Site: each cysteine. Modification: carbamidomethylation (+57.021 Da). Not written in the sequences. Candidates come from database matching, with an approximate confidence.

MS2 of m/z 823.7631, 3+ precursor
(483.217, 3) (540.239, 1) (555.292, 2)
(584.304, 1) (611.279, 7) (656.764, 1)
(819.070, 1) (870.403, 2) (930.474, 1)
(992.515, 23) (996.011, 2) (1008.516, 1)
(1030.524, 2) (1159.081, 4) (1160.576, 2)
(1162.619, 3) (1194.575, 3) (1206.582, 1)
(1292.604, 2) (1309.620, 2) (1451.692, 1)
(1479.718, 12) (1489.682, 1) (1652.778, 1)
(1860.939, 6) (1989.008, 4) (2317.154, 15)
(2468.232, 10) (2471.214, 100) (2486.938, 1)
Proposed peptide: ALQ[Ammonia-loss]SPALGLRGLQQQNSDWYLK [0.30]
Neutral mass: 2468.267 Da
Fragment annotation: {"y12": 1479.72, "b18": 1860.94, "y10": 1309.62, "y10-NH3": 1292.60}

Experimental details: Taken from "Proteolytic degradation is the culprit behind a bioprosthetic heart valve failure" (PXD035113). Material from Homo sapiens was analysed. Proteolytic enzyme: trypsin. The instrument in this experiment was maXis.